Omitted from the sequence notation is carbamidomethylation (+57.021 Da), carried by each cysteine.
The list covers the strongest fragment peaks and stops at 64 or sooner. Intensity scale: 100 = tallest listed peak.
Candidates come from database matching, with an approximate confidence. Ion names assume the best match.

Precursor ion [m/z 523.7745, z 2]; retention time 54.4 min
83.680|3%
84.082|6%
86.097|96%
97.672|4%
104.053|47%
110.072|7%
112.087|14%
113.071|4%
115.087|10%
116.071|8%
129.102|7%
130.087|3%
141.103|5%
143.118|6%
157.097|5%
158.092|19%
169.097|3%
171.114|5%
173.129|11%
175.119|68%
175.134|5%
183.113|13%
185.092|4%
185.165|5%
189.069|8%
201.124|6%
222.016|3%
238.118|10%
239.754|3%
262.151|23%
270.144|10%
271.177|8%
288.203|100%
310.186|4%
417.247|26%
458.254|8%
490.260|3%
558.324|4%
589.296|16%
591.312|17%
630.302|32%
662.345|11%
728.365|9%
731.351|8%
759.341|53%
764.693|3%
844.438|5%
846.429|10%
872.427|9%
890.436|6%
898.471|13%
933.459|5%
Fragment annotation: {"y1": 175.119, "y2": 288.203, "y3": 417.247, "y5": 589.296, "b2": 189.069, "b4": 458.254, "b6": 630.302, "b7": 759.341, "b8": 872.427, "y1-17": 158.092, "y2-17": 271.177, "y6-17": 728.365, "y8-17": 898.471, "a7": 731.351, "a8": 844.438, "internal GL-28": 143.118, "internal GL": 171.114, "immonium L/I": 86.097, "immonium M": 104.053, "immonium R-17": 112.087}
Proposed peptides: {"MGLRGDELR": "high, 99%"}
Formula: C42H75N15O14S | Monoisotopic mass: 1045.5339 Da | Protein: Uncharacterized protein (LtaPh_3618400, A0A640KW77) | Taxon: Leishmania tarentolae | Order not fixed by the main ion series: M1-G2, L3-R4, G5-D6

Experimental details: Species in the dataset: Leishmania tarentolae and Trypanosoma cruzi cruzi. For digestion, trypsin was used. MS used: Q Exactive.